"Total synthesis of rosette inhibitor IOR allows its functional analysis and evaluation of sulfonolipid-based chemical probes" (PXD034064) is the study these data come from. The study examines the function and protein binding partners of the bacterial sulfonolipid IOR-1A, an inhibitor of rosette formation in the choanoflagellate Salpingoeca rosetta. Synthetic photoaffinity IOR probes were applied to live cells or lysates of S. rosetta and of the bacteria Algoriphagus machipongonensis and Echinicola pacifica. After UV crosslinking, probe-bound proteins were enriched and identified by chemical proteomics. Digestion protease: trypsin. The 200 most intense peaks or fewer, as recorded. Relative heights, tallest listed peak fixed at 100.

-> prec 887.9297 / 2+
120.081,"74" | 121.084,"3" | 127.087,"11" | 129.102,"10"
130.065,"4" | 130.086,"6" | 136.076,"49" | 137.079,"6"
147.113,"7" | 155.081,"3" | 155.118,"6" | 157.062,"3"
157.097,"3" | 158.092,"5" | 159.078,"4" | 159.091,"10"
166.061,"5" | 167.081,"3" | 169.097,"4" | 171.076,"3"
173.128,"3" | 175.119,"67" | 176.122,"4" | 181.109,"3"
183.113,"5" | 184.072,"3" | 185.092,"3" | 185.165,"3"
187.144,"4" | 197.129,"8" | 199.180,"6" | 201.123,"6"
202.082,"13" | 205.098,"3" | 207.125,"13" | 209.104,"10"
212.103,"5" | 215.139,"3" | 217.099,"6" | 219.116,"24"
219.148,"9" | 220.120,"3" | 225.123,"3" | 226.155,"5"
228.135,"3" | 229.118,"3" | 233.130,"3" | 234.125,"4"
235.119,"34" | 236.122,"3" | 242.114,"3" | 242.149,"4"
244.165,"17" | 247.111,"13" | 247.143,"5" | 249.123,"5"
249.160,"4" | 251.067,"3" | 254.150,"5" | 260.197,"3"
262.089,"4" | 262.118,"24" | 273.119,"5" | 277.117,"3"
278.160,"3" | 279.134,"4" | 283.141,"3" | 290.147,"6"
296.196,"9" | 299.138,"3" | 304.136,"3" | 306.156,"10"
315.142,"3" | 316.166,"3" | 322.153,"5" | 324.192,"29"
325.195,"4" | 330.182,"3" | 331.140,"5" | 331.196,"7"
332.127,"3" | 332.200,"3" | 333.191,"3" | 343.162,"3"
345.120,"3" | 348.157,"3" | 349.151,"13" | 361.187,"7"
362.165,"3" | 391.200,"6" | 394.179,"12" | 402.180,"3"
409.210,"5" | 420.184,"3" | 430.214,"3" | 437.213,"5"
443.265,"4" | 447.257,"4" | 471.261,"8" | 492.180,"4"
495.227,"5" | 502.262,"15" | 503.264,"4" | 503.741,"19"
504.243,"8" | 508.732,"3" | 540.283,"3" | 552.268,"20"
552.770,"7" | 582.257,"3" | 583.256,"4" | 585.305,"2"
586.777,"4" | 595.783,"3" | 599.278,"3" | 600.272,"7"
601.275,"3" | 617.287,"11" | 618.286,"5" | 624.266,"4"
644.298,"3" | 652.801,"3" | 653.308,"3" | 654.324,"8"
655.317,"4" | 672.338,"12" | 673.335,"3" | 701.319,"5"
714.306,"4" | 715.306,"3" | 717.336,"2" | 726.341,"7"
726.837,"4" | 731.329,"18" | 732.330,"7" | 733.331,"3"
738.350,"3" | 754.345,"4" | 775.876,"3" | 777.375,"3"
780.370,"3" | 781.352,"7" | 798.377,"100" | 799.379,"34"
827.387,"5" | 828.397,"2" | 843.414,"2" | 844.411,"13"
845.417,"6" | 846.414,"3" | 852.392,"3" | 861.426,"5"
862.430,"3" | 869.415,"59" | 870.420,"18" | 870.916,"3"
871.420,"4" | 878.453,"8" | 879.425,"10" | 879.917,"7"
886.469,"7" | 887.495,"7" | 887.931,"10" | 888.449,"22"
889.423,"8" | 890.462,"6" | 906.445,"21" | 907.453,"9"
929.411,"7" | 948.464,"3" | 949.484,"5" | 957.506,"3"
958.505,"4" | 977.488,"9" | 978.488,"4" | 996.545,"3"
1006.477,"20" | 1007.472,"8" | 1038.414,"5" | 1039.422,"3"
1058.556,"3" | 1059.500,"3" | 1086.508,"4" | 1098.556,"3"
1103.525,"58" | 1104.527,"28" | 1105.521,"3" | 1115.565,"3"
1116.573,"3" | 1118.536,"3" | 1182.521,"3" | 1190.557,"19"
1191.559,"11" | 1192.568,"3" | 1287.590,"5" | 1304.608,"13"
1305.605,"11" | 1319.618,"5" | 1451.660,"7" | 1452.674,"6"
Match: (pyro)-QIVFNSPHAPTYFDR
Match probability: 99%
Could also be: none
Modifications: cyclisation to pyroglutamate on the N-terminus
Calculated monoisotopic mass: 1773.8475 Da
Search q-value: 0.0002
Species: Salpingoeca rosetta
Fragment ions: imm(F) 120.08 | imm(F) isotope 121.08 | imm(Y) 136.08 | imm(Y) isotope 137.08 | SP-CO internal 157.10 | y_1-NH3 158.09 | SP-H2O internal 167.08 | AP internal 169.10 | y_1 175.12 | y_1 isotope 176.12 | HA-CO internal 181.11 | NS-H2O internal 184.07 | SP internal 185.09 | a_2 197.13 | NS internal 202.08 | PH-CO internal 207.13 | HA internal 209.10 | VF-CO internal 219.15 | b_2 225.12 | FN-CO internal 234.13 | PH internal 235.12 | PH internal isotope 236.12 | VF internal 247.14 | FN internal 262.12 | y_2-NH3 273.12 | y_2 290.15 | a_3 296.20 | NSP internal 299.14 | PHA internal 306.16 | SPH internal 322.15 | b_3 324.19 | b_3 isotope 325.20 | FNS-H2O internal 331.14 | FNS internal 349.15 | VFN internal 361.19 | y_3-NH3 420.18 | y_3 437.21 | a_4 443.27 | b_4 471.26 | y_8-NH3 2+ 495.23 | y_8 2+ 503.74 | y_8 2+ isotope 504.24 | y_9 2+ 552.27 | y_9 2+ isotope 552.77 | y_4-H2O 582.26 | y_4-NH3 583.26 | b_5 585.31 | y_10-H2O 2+ 586.78 | y_10 2+ 595.78 | y_4 600.27 | y_4 isotope 601.28 | PTYFD internal 624.27 | y_11-NH3 2+ 644.30 | y_11 2+ 652.80 | y_11 2+ isotope 653.31 | b_6-H2O 654.32 | b_6-NH3 655.32 | b_6 672.34 | b_6 isotope 673.34 | y_5 701.32 | y_12-H2O 2+ 717.34 | y_12 2+ 726.34 | y_12 2+ isotope 726.84 | y_13 2+ 775.88 | y_6-H2O 780.37 | y_6-NH3 781.35 | y_6 798.38 | y_6 isotope 799.38 | y_7-NH3 852.39 | y_7 869.42 | y_7 isotope 870.42 | y_7 2nd isotope 871.42 | a_8 878.45 | precursor-NH3 2+ 879.43 | precursor 2+ 887.93 | b_8 906.45 | b_8 isotope 907.45 | a_9 949.48 | b_9 977.49 | b_9 isotope 978.49 | y_8 1006.48 | y_8 isotope 1007.47 | y_9-NH3 1086.51 | y_9 1103.53 | y_9 isotope 1104.53 | y_9 2nd isotope 1105.52 | y_10 1190.56 | y_10 isotope 1191.56 | y_10 2nd isotope 1192.57 | y_11-NH3 1287.59 | y_11 1304.61 | y_11 isotope 1305.61 | y_12 1451.66 | y_12 isotope 1452.67